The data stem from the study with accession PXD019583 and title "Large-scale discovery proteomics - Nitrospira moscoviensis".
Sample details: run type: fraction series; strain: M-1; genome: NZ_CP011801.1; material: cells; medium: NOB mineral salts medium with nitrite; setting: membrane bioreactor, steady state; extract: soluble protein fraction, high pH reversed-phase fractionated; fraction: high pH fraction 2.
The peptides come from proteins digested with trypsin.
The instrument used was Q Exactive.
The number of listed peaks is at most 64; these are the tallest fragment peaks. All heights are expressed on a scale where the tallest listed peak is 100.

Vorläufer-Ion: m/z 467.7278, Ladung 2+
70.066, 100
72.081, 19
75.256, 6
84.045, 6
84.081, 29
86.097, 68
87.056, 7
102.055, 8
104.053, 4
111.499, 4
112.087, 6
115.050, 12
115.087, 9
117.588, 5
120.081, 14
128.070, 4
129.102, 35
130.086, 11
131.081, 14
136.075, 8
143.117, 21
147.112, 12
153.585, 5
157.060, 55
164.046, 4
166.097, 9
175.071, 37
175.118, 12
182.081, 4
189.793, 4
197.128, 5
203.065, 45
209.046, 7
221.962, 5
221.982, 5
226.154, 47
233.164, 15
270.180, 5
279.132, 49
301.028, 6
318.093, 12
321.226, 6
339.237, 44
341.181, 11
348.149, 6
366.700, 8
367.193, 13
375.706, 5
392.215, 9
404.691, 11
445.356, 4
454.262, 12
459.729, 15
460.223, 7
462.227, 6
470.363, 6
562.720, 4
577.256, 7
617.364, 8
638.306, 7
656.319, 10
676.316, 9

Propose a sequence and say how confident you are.
SDDPKLPY
Reliability: 0.95

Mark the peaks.
| m/z | ion |
|---|---|
| 70.07 | Imm-P |
| 86.10 | Imm-L/I |
| 279.13 | y2 |
| 203.07 | b2 |
| 339.24 | internal PKL |
| 175.07 | a2 |
| 84.08 | Imm-K-NH3 |
| 318.09 | b3 |
| 454.26 | internal DPKL |
| 341.18 | internal DPK |
| 656.32 | b6 |
| 392.22 | y3 |
| 136.08 | Imm-Y |
| 366.70 | y6++ |
| 617.36 | y5 |
| 638.31 | b6-H2O |
| 182.08 | y1 |

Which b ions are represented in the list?
b2, b3 and b6.

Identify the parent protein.
DUF3209 domain-containing protein (NITMOv2_1591, A0A0K2GAP3), residues 74 to 81.